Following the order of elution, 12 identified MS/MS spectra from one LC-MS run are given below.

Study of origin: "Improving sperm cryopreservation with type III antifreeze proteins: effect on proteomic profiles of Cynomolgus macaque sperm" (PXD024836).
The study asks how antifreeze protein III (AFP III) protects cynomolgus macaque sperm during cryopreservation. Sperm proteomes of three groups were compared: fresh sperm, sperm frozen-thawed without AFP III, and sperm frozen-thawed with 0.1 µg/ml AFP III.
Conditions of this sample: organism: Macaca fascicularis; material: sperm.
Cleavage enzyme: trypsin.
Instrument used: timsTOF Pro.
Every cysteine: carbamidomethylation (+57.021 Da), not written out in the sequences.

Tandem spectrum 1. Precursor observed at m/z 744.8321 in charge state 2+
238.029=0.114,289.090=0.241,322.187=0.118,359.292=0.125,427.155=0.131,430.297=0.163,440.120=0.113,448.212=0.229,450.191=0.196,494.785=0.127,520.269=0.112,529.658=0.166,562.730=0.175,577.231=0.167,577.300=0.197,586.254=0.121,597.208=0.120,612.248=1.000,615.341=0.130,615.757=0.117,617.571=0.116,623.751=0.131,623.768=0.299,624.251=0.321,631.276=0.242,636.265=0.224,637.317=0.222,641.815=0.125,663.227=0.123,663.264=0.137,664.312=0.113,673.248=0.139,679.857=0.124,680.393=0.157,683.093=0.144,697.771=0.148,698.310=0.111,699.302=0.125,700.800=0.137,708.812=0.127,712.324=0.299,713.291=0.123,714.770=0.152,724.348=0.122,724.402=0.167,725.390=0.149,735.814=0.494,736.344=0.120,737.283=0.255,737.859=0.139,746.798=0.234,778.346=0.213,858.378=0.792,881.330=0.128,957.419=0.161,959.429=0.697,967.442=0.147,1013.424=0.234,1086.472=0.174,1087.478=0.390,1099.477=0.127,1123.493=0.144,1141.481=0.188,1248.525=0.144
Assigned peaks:
y5 612.25
y7 +FV 858.38
y8 +T 959.43
y9 +Q 1087.48
y10^2+ +C 624.25
b6 631.28
b7 +F 778.35
y10-NH3^2+ 615.76
y12-NH3^2+ 700.80
prec-H2O^2+ 735.81
Peptide: AGLCQTFVYGGCR
P(correct): 0.90
Alternative assignments: none close
Monoisotopic mass: 1487.6650 Da; Error: -10.3 ppm; Share of listed intensity explained: 34%; Backbone bonds with an ion: 6 of 12; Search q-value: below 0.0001

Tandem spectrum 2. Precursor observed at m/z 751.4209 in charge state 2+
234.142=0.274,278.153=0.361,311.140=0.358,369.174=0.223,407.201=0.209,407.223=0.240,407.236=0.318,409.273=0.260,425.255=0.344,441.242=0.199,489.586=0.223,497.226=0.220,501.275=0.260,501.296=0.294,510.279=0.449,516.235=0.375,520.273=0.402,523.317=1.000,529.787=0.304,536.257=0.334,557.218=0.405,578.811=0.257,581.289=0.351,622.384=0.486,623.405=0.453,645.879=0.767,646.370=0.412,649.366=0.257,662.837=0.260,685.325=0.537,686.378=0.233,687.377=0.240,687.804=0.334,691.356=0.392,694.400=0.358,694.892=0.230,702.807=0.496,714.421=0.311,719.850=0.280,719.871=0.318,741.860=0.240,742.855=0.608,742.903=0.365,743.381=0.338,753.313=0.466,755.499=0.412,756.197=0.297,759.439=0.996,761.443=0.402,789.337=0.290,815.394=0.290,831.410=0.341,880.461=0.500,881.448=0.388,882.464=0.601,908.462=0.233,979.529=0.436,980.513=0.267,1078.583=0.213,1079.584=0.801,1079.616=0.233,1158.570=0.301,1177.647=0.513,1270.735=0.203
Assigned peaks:
y2 +SK 234.14
y5 +GPI 501.30
y8 +GGA 686.38
y9 +G 743.38
y10 +H 880.46
y11 +V 979.53
y12 +V 1078.58
y13 +V 1177.65
y14^2+ +I 645.88
y15^2+ +P 694.40
b5 523.32
b6 +V 622.38
b7 +H 759.44
b11^2+ 501.28
b12^2+ +G 529.79
b4-NH3 407.22
prec-NH3^2+ 742.90
int PIVV 409.27
Peptide: NPIVVVHGGGAGPISK
P(correct): 0.99
Alternative assignments: none close
Monoisotopic mass: 1500.8413 Da; Error: -9.3 ppm; Share of listed intensity explained: 33%; Backbone bonds with an ion: 11 of 15; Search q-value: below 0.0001

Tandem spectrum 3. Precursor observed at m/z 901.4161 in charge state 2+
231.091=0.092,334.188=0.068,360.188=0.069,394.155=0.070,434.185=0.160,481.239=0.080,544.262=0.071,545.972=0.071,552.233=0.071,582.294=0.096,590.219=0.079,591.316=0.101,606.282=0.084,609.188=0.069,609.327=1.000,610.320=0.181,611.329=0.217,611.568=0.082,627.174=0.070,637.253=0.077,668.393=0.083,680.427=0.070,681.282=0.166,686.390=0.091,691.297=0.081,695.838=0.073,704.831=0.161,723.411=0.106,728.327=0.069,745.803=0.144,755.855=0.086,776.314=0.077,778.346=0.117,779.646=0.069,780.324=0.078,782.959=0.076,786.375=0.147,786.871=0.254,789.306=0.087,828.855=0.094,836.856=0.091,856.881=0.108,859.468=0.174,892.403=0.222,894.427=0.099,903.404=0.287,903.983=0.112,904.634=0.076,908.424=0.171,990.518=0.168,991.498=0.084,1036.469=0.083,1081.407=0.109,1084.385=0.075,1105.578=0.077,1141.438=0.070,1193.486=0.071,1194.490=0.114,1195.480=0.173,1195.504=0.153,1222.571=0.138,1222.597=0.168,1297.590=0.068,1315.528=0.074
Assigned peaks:
y5 609.33
y7 +HI 859.47
y8 +M 990.52
y10 +TM 1222.60
y11^2+ +W 704.83
y12^2+ +Y 786.38
b3 +TEY 394.16
b5 +WT 681.28
b9 1193.49
y5-H2O 591.32
y11-H2O^2+ 695.84
prec-H2O^2+ 892.40
y12^2+ isotope 786.87
Peptide: TEYWTMMHIPHVEK
P(correct): 0.99
Alternative assignments: none close
Monoisotopic mass: 1800.8327 Da; Error: -8.4 ppm; Share of listed intensity explained: 35%; Backbone bonds with an ion: 7 of 13; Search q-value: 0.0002

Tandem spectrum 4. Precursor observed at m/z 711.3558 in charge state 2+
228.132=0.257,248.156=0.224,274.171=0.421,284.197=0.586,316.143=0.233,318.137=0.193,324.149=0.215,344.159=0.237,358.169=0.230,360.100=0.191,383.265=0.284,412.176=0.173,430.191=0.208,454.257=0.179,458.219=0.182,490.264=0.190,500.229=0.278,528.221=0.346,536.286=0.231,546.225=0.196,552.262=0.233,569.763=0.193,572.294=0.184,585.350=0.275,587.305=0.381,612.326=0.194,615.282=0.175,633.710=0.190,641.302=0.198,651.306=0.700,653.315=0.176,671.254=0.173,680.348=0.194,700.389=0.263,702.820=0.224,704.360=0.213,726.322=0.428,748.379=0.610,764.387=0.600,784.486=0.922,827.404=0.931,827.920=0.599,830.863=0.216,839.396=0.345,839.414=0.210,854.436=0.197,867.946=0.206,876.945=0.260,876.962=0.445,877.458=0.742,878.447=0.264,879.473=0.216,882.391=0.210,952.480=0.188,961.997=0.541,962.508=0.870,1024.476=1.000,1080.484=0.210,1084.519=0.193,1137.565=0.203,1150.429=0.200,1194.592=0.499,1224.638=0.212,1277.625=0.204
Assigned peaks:
y4 552.26
y6 +SS 726.32
y7 +I 839.41
y9 +GQ 1024.48
y10 +I 1137.57
y11 +G 1194.59
b2 +NL 228.13
Peptide: NLGIGQISSFEEK
P(correct): 0.90
Alternative assignments: none close
Monoisotopic mass: 1420.7198 Da; Error: -16.0 ppm; Share of listed intensity explained: 14%; Backbone bonds with an ion: 6 of 12; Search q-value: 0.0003

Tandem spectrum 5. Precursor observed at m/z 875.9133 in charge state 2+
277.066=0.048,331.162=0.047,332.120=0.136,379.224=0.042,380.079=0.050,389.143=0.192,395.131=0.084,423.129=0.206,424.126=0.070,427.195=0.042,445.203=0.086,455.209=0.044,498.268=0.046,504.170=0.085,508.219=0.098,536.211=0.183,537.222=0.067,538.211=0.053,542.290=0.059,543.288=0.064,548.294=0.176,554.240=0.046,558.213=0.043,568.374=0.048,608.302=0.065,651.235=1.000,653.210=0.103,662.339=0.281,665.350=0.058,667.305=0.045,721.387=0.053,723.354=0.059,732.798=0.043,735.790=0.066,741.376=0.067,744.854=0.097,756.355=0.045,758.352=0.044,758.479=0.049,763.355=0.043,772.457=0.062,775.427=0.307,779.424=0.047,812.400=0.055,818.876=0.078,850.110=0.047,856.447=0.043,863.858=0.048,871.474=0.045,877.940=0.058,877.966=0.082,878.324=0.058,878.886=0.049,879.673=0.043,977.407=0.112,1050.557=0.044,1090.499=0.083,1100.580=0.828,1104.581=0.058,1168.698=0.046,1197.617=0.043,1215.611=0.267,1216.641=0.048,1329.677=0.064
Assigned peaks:
y5 548.29
y6 +N 662.34
y7 +L 775.43
y10 +PEV 1100.58
y11 +D 1215.61
y11^2+ 608.30
y13^2+ +CL 744.85
b3 +FDC 423.13
b4 +L 536.21
b5 +D 651.24
a3 395.13
a4 508.22
int DCL 389.14
int LDPE 455.21
int DCLD 504.17
Peptide: FDCLDPEVLNSQVSK
P(correct): 0.90
Alternative assignments: none close
Monoisotopic mass: 1749.8244 Da; Error: -7.0 ppm; Share of listed intensity explained: 58%; Backbone bonds with an ion: 7 of 14; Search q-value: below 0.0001

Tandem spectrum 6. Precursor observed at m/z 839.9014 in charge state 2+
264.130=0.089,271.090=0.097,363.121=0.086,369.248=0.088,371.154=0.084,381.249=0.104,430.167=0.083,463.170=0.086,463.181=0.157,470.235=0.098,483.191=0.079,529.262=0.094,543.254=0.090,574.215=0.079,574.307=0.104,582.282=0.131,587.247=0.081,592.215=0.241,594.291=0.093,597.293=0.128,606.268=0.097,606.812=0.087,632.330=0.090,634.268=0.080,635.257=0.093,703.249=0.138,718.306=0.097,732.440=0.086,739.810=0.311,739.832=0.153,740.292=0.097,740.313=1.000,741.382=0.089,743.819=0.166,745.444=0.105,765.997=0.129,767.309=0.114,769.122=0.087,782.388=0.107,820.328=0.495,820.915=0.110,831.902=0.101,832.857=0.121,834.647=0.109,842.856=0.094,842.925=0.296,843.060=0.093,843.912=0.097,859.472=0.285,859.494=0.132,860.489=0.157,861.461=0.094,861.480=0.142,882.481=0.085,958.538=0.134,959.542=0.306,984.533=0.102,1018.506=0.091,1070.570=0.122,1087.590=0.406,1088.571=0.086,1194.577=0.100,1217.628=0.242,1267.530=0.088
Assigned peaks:
y7 745.44
y8 +N 859.49
y9 +V 958.54
y10 +E 1087.59
b4 463.18
b5 +E 592.22
b7 +EV 820.33
y10-NH3 1070.57
b5-H2O 574.22
b6-H2O 703.25
Peptide: GEEFEEVNSADLVLK
P(correct): 0.90
Alternative assignments: none close
Monoisotopic mass: 1677.8097 Da; Error: -12.8 ppm; Share of listed intensity explained: 22%; Backbone bonds with an ion: 5 of 14; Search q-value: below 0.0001

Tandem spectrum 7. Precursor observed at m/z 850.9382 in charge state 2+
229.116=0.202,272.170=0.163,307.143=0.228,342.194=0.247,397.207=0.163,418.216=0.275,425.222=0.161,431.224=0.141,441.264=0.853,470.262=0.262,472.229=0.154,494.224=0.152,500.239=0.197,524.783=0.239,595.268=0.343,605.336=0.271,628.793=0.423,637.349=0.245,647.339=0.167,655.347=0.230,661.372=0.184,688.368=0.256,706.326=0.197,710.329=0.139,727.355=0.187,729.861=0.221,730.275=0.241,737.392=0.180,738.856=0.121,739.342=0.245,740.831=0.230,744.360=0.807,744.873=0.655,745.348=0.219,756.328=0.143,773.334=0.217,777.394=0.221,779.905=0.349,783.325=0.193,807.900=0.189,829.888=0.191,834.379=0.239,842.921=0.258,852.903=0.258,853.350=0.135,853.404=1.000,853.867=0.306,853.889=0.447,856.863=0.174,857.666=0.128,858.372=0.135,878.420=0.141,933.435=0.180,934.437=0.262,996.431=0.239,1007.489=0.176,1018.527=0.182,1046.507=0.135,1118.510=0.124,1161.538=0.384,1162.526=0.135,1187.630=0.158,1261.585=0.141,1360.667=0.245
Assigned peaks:
y2 +PR 272.17
y4 +PT 470.26
y8 933.44
y9 +L 1046.51
y10 +D 1161.54
b2 +EV 229.12
b3 +I 342.19
b4 +V 441.26
b6 +VD 655.35
y6-H2O 744.36
y6-NH3 745.35
b6-H2O 637.35
Peptide: EVIVVDLGNEYPTPR
P(correct): 0.90
Alternative assignments: none close
Monoisotopic mass: 1699.8781 Da; Error: -9.6 ppm; Share of listed intensity explained: 24%; Backbone bonds with an ion: 8 of 14; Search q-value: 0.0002

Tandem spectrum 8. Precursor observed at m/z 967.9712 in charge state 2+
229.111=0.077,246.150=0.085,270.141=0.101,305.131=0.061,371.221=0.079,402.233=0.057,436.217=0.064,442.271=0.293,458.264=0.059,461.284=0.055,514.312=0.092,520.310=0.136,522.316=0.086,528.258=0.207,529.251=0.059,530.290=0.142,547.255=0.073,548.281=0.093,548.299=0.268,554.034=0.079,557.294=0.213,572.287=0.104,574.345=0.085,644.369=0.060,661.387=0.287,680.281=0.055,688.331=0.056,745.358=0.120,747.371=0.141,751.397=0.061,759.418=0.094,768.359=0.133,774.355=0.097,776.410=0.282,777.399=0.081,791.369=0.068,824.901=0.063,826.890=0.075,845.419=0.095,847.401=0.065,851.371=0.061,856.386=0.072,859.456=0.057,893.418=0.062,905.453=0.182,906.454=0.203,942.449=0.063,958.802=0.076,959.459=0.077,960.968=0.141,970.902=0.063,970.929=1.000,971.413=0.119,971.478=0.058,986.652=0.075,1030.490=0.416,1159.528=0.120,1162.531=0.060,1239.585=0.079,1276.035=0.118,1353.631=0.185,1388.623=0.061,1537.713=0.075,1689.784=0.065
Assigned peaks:
y2 +AR 246.15
y4 +PV 442.27
y5 +D 557.29
y6 +M 688.33
y7 +G 745.36
y10 +PST 1030.49
y11 +E 1159.53
b5 548.30
b6 +L 661.39
b7 +D 776.41
b8 +E 905.45
b16 1689.78
b3-H2O 270.14
b5-H2O 530.29
a5 520.31
prec-NH3^2+ 959.46
b8 isotope 906.45
Peptide: SSIIFLDEPSTGMDPVAR
P(correct): 0.90
Alternative assignments: none close
Monoisotopic mass: 1933.9455 Da; Error: -9.1 ppm; Share of listed intensity explained: 39%; Backbone bonds with an ion: 9 of 17; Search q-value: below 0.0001

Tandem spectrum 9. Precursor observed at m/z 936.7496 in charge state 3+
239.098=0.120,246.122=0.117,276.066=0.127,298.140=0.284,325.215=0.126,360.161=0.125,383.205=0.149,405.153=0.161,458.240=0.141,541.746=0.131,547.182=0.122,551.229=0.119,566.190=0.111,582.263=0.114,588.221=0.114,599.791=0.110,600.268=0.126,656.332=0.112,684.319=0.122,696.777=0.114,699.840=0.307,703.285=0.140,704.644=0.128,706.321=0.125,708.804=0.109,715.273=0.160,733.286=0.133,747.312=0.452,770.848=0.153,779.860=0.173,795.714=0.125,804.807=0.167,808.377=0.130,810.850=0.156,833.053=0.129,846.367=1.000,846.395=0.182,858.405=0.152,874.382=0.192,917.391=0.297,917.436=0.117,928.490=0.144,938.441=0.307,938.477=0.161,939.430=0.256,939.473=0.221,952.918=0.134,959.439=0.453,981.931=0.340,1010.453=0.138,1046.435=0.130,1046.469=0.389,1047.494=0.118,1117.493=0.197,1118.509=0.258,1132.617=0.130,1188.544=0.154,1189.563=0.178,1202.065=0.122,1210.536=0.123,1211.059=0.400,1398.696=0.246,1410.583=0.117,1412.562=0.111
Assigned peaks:
y7 858.41
y8 +T 959.44
y9 +S 1046.47
y10 +A 1117.49
y11 +A 1188.54
y13 +PL 1398.70
y13^2+ 699.84
y14^2+ +C 779.86
y18^2+ 981.93
y22^2+ 1210.54
b2 +DC 276.07
b6 747.31
b7 +V 846.40
b12 1410.58
y14-H2O^2+ 770.85
y22-NH3^2+ 1202.07
int PNFV 458.24
Peptide: DCLPNFVTTDSCPLAASTCYSSTLK
P(correct): 0.90
Alternative assignments: none close
Monoisotopic mass: 2807.2452 Da; Error: -6.5 ppm; Share of listed intensity explained: 32%; Backbone bonds with an ion: 11 of 24; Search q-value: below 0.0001

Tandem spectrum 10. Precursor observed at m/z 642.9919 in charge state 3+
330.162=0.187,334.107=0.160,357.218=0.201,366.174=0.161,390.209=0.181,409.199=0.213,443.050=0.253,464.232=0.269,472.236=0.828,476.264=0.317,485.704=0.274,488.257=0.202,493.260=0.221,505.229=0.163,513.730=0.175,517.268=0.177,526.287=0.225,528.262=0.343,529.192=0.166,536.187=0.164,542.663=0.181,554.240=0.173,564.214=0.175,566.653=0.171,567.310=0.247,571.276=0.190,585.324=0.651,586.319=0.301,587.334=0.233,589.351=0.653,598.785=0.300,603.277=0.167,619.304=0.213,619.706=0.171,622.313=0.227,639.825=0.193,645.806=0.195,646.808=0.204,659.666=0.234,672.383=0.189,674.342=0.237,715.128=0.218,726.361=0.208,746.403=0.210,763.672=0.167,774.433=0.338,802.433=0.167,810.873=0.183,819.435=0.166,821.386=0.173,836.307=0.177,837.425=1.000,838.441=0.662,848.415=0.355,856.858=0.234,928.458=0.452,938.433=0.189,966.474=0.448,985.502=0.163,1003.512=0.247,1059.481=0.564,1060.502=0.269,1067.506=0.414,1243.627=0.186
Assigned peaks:
y4 476.26
y5 +I 589.35
y7 +M(ox)T 837.43
y8 +E 966.47
y9 +T 1067.51
b4 472.24
b5 +I 585.32
y6-H2O 672.38
y7-H2O 819.44
y14-NH3^2+ 848.42
b5-H2O 567.31
int IES 330.16
Peptide: TLQEIFQTEM(ox)TIESIK
P(correct): 0.90
Alternative assignments: none close
Monoisotopic mass: 1925.9656 Da; Error: -6.1 ppm; Share of listed intensity explained: 31%; Backbone bonds with an ion: 7 of 15; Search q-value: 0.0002

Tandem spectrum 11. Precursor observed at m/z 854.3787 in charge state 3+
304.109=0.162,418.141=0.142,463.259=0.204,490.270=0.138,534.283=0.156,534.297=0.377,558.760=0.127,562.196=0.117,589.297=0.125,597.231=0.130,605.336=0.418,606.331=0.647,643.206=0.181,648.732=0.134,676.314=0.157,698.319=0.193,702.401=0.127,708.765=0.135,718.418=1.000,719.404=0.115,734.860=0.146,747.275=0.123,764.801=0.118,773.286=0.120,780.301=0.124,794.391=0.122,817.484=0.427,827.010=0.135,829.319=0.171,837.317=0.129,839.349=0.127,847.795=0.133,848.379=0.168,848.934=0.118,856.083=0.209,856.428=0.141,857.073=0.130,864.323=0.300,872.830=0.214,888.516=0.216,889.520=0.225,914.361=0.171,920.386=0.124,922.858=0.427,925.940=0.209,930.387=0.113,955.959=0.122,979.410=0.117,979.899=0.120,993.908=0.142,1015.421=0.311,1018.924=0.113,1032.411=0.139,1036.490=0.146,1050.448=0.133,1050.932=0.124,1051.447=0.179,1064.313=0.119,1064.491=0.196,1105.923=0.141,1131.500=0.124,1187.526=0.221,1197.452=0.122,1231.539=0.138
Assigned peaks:
y4 463.26
y5 +A 534.30
y6 +A 605.34
y7 +I 718.42
y8 +V 817.48
y9 +A 888.52
b3 +TSD 304.11
b12^2+ 648.73
b15^2+ +FTE 837.32
b16^2+ +A 872.83
prec-H2O^3+ 848.38
y9 isotope 889.52
Peptide: TSDMGGYATCHDFTEAVIAALPHP
P(correct): 0.90
Alternative assignments: none close
Monoisotopic mass: 2560.1363 Da; Error: -8.6 ppm; Share of listed intensity explained: 30%; Backbone bonds with an ion: 8 of 23; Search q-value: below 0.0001

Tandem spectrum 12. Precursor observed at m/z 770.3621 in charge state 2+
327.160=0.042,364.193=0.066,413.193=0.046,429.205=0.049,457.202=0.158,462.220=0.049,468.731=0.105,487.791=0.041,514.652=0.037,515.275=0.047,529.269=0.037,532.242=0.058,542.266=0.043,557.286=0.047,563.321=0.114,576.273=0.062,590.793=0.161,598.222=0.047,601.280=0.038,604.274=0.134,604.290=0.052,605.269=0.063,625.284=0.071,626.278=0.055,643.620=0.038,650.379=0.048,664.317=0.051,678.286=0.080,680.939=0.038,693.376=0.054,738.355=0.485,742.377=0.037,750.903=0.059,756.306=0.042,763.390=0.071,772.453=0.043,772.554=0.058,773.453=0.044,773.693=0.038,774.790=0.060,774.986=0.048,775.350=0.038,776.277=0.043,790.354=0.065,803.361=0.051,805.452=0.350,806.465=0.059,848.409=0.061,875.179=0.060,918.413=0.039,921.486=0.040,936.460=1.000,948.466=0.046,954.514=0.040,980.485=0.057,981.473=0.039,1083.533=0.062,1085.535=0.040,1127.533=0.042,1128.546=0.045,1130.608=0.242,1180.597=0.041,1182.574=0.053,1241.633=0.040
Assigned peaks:
y4 462.22
y5 +Y 625.28
y6 +I 738.36
y8 +PT 936.46
y8^2+ 468.73
y9 +F 1083.53
y9^2+ 542.27
y10 +P 1180.60
y10^2+ 590.79
y11^2+ +F 664.32
b4 457.20
b5 +F 604.27
a5 576.27
int PTIYE 604.29
Peptide: (pyro)-QTFPFPTIYEGEK
P(correct): 0.99
Alternative assignments: none close
Monoisotopic mass: 1538.7293 Da; Error: -12.8 ppm; Share of listed intensity explained: 45%; Backbone bonds with an ion: 7 of 12; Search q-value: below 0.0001